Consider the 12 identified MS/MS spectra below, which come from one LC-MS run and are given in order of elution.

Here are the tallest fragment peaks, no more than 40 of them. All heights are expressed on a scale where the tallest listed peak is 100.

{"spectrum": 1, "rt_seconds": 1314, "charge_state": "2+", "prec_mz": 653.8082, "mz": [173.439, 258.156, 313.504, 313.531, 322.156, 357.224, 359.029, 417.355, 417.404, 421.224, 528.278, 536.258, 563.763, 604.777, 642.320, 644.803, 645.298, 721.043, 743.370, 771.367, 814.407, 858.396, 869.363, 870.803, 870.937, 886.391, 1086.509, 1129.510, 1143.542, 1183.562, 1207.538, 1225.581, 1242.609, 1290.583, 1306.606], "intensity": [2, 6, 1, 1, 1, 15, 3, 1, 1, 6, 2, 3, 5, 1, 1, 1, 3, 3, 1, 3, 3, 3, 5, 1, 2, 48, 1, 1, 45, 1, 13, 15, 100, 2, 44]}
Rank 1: REIENEDM(+15.99)RV (90%)
Protein match: Protein diaphanous homolog 1 (DIAPH1, O60610)
Residues: 351-360
Stretches of unproven order: R1-E4, M8-V10
Marked peaks:
421.224 y(3)
528.278 b(4)
642.320 b(5)
771.367 b(6)
886.391 b(7)
357.224 y(3)-CH4SO
1086.509 y(9)-CH4SO
869.363 b(7)-NH3
258.156 a(2)
743.370 a(6)
858.396 a(7)
644.803 precursor-H2O²⁺
645.298 precursor-NH3²⁺
1306.606 precursor

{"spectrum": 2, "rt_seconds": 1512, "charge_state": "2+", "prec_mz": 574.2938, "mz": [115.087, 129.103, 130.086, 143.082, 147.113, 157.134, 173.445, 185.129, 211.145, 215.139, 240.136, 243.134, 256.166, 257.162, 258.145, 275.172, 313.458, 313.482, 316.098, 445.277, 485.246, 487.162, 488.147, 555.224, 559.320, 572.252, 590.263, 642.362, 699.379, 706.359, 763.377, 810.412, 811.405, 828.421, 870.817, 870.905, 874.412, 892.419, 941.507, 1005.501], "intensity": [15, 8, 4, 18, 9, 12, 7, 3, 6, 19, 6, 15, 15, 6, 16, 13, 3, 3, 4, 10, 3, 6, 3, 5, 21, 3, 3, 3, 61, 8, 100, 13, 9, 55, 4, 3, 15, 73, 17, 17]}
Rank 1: AALEGM(+15.99)NGIQK (99%)
Protein match: E3 ubiquitin-protein ligase HUWE1 (HUWE1, Q7Z6Z7)
Residues: 4312-4322
Stretches of unproven order: G8-I9
Marked peaks:
147.113 y(1)
275.172 y(2)
445.277 y(4)
559.320 y(5)
706.359 y(6)
763.377 y(7)
892.419 y(8)
1005.501 y(9)
143.082 b(2)
256.166 b(3)
129.103 y(1)-H2O
130.086 y(1)-NH3
257.162 y(2)-H2O
258.145 y(2)-NH3
642.362 y(6)-CH4SO
699.379 y(7)-CH4SO
828.421 y(8)-CH4SO
874.412 y(8)-H2O
941.507 y(9)-CH4SO
115.087 a(2)
157.134 int AL-CO
185.129 int AL
215.139 int LE-CO
243.134 int LE

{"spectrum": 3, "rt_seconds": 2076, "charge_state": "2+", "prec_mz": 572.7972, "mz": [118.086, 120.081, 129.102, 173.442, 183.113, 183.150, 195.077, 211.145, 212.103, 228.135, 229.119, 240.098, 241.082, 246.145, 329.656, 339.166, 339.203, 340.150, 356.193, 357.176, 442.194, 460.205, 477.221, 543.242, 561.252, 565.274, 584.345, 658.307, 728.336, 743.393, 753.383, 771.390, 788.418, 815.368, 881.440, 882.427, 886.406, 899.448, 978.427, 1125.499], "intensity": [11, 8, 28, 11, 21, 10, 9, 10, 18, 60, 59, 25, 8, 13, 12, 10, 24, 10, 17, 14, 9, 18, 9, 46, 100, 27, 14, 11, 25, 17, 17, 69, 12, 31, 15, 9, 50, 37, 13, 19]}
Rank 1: KESDTPLQQV (99%)
Protein match: U6 snRNA-associated Sm-like protein LSm1 (LSM1, O15116)
Residues: 81-90
Stretches of unproven order: K1-D4
Marked peaks:
118.086 y(1)
246.145 y(2)
584.345 y(5)
460.205 b(4)
561.252 b(5)
658.307 b(6)
329.656 b(6)²⁺
771.390 b(7)
899.448 b(8)
228.135 y(2)-H2O
229.119 y(2)-NH3
356.193 y(3)-H2O
357.176 y(3)-NH3
442.194 b(4)-H2O
543.242 b(5)-H2O
753.383 b(7)-H2O
881.440 b(8)-H2O
882.427 b(8)-NH3
743.393 a(7)
183.150 int PL-CO
211.145 int PL
339.203 int PLQ
Probable co-eluting peptide: QEASYGRDAF [z=2] - y(5) 565.274, y(6) 728.336, y(7) 815.368, y(8) 886.406, b(9) 978.427

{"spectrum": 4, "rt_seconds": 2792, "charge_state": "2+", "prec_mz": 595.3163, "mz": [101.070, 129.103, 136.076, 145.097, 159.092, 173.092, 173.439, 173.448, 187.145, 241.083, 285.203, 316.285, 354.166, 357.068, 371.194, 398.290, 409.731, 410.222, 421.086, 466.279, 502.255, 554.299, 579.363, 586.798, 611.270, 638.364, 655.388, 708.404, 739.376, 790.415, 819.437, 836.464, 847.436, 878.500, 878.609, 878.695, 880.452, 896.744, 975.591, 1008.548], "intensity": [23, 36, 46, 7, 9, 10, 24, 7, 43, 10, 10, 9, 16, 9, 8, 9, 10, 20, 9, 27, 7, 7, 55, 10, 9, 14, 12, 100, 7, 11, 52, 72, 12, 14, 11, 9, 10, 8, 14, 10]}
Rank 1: (-17.03)-QELQEIRKY (99%)
Protein match: Dual serine/threonine and tyrosine protein kinase (DSTYK, Q6XUX3)
Residues: 263-271
Stretches of unproven order: Q1-E2
Marked peaks:
466.279 y(3)
579.363 y(4)
708.404 y(5)
836.464 y(6)
241.083 b(2)
354.166 b(3)
611.270 b(5)
880.452 b(7)
1008.548 b(8)
819.437 y(6)-NH3
409.731 y(6)-H2O²⁺
410.222 y(6)-NH3²⁺
586.798 precursor-NH3²⁺
285.203 int RK
371.194 int ELQ
398.290 int IRK
101.070 imm. Q
136.076 imm. Y

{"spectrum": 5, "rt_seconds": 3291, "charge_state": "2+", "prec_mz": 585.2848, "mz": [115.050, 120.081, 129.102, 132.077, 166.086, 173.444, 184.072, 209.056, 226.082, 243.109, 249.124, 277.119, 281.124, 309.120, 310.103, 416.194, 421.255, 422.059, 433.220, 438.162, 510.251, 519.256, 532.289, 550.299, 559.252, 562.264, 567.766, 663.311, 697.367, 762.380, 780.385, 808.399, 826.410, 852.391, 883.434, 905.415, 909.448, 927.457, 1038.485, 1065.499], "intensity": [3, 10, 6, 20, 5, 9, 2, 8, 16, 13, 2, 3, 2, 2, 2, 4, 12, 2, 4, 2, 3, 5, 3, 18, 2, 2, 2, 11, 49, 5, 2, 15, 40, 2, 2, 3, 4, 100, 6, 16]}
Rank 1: NQTEFERVF (99%)
Protein match: Cyclin-dependent kinase 9 (CDK9, P50750)
Residues: 364-372
Stretches of unproven order: N1-Q2
Marked peaks:
166.086 y(1)
421.255 y(3)
550.299 y(4)
697.367 y(5)
826.410 y(6)
927.457 y(7)
243.109 b(2)
905.415 b(7)
532.289 y(4)-H2O
808.399 y(6)-H2O
909.448 y(7)-H2O
1038.485 y(8)-NH3
519.256 y(8)-H2O²⁺
226.082 b(2)-NH3
249.124 int EF-CO
277.119 int EF
433.220 int FER
562.264 int EFER
120.081 imm. F

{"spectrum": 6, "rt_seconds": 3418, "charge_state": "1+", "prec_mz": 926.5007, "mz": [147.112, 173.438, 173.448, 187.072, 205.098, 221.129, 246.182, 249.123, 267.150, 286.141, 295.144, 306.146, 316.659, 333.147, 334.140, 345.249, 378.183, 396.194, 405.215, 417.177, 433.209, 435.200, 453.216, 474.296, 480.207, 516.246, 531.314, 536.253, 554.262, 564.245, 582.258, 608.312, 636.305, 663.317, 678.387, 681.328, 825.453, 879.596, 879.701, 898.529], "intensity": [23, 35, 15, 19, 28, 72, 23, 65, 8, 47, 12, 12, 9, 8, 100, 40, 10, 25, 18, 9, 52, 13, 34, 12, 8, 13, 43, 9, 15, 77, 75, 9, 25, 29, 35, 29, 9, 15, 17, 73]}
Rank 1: TFFGEVVK (99%)
Protein match: Proteasome assembly chaperone 1 (PSMG1, O95456)
Residues: 4-11
Stretches of unproven order: none
Marked peaks:
147.112 y(1)
246.182 y(2)
345.249 y(3)
474.296 y(4)
531.314 y(5)
678.387 y(6)
825.453 y(7)
249.123 b(2)
396.194 b(3)
453.216 b(4)
582.258 b(5)
681.328 b(6)
435.200 b(4)-H2O
564.245 b(5)-H2O
663.317 b(6)-H2O
221.129 a(2)
554.262 a(5)
187.072 int GE
205.098 int FG
267.150 int FF-CO
286.141 int GEV
295.144 int FF
334.140 int FGE
433.209 int FGEV

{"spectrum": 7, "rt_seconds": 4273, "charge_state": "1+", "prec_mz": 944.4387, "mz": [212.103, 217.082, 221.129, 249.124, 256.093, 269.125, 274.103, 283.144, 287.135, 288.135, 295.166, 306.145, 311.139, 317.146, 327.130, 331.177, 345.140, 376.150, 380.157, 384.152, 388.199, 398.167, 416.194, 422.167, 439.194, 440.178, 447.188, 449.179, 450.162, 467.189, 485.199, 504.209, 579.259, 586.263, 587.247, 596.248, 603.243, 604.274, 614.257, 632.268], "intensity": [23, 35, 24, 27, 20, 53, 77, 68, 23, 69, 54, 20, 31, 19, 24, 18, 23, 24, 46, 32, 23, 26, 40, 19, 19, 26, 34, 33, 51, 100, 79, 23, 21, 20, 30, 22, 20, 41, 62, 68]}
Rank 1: SEGAGTFYI (99%)
Protein match: Helicase MOV-10 (MOV10, Q9HCE1)
Residues: 226-234
Stretches of unproven order: S1-E2, G5-F7, Y8-I9
Marked peaks:
295.166 y(2)
217.082 b(2)
274.103 b(3)
345.140 b(4)
327.130 b(4)-H2O
384.152 b(5)-H2O
485.199 b(6)-H2O
632.268 b(7)-H2O
317.146 a(4)
287.135 int GAGT
288.135 int GTF-H2O
306.145 int GTF

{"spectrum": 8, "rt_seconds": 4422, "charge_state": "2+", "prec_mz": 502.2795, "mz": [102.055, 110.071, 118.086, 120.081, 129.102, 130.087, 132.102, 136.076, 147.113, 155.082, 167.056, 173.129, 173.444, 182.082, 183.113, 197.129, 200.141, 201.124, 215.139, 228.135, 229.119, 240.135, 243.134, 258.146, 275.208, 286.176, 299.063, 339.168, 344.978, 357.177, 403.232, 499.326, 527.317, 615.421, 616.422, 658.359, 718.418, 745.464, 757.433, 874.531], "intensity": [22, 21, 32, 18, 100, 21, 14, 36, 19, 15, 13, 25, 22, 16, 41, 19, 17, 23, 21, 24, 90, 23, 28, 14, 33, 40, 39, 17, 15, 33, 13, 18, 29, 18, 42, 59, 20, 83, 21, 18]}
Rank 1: KEGLVMVEV (99%)
Protein match: Staphylococcal nuclease domain-containing protein 1 (SND1, Q7KZF4)
Residues: 857-865
Stretches of unproven order: K1-E2, G3-V5
Marked peaks:
118.086 y(1)
258.146 b(2)
527.317 b(5)
658.359 b(6)
757.433 b(7)
229.119 y(2)-H2O
240.135 b(2)-H2O
499.326 a(5)
102.055 imm. E

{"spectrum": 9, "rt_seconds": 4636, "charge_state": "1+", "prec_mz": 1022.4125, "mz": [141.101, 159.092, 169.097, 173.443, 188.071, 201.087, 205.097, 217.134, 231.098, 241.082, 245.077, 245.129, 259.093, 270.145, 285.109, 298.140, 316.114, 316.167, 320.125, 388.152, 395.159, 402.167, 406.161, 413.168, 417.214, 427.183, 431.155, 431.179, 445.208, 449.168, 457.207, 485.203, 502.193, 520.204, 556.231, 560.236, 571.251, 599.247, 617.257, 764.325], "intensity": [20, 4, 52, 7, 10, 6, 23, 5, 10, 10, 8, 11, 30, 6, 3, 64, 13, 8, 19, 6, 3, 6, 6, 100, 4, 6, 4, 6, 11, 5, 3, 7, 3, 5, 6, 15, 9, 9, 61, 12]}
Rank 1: EEFPAEDW (99%)
Protein match: 26S proteasome complex subunit SEM1 (SEM1, P60896)
Residues: 20-27
Stretches of unproven order: none
Marked peaks:
205.097 y(1)
320.125 y(2)
449.168 y(3)
520.204 y(4)
617.257 y(5)
764.325 y(6)
259.093 b(2)
406.161 b(3)
431.155 y(3)-H2O
502.193 y(4)-H2O
599.247 y(5)-H2O
485.203 b(4)-H2O
231.098 a(2)
298.140 int PAE
316.114 int AED
316.167 int FPA
413.168 int PAED
445.208 int EFPA
159.092 imm. W

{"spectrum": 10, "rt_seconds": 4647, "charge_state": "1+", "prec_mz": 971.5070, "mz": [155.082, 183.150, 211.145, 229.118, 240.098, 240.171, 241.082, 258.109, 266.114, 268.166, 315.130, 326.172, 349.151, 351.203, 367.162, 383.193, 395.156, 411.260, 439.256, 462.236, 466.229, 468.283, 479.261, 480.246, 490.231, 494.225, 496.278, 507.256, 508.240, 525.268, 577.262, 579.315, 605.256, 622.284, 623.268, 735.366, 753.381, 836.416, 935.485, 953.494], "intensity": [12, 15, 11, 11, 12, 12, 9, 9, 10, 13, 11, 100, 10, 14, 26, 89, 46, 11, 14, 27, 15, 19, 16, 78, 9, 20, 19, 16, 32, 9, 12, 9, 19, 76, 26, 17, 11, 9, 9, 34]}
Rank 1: QEGPLDLTV (99%)
Protein match: Ligand-dependent nuclear receptor corepressor-like protein (LCORL, Q8N3X6)
Residues: 209-217
Stretches of unproven order: Q1-E2, P4-L5, D6-L7, T8-V9
Marked peaks:
258.109 b(2)
315.130 b(3)
525.268 b(5)
753.381 b(7)
395.156 b(4)-NH3
507.256 b(5)-H2O
508.240 b(5)-NH3
622.284 b(6)-H2O
623.268 b(6)-NH3
735.366 b(7)-H2O
836.416 b(8)-H2O
953.494 precursor-H2O
268.166 int GPL
326.172 int PLD
383.193 int GPLD
439.256 int PLDL

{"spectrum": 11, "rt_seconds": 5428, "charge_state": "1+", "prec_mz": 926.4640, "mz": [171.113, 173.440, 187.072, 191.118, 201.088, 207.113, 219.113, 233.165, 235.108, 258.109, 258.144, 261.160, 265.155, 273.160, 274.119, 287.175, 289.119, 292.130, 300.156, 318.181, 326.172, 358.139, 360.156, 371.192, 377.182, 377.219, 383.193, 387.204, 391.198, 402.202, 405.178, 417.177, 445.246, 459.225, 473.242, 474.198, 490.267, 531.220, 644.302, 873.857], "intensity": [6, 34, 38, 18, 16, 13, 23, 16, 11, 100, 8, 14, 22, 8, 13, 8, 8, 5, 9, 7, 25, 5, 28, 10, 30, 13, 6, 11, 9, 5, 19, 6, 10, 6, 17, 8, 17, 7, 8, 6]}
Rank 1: GEAFLGSFV (99%)
Protein match: Trinucleotide repeat-containing gene 18 protein (TNRC18, O15417)
Residues: 63-71
Stretches of unproven order: G1-E2, L5-S7, F8-V9
Marked peaks:
265.155 y(2)
187.072 b(2)
258.109 b(3)
405.178 b(4)
391.198 y(4)-H2O
644.302 b(7)-H2O
377.182 a(4)
258.144 int LGS
274.119 int GSF-H2O
292.130 int GSF
318.181 int FLG

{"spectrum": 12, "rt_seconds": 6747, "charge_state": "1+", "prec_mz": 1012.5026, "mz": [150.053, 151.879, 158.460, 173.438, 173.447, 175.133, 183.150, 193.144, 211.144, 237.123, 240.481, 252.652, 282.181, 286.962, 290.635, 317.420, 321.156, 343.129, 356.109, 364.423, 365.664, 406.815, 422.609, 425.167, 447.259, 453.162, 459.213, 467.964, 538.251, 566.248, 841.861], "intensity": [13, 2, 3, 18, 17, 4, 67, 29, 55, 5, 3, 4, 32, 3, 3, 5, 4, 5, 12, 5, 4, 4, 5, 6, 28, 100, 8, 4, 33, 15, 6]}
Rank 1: (-17.03)-QEDPLPLAF (95%)
Protein match: Notchless protein homolog 1 (NLE1, Q9NVX2)
Residues: 54-62
Stretches of unproven order: Q1-D3, P6-L7, A8-F9
Marked peaks:
237.123 y(2)
447.259 y(4)
356.109 b(3)
453.162 b(4)
566.248 b(5)
425.167 a(4)
538.251 a(5)
282.181 int PLA

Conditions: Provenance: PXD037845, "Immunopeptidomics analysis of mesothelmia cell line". The sample material stems from Homo sapiens. HLA class I immunopeptidome of a patient-derived epithelioid mesothelioma cell line, explored to find candidate tumor antigens (cancer testis antigens, endogenous retrovirus-derived and modified peptides) for vaccines. HLA-I peptides were immunoprecipitated from one cell line and fractionated into 10 pooled RP-HPLC fractions, each analysed by LC-MS/MS. The experiment did not involve protease digestion of the sample. The mass spectrometer was Orbitrap Fusion.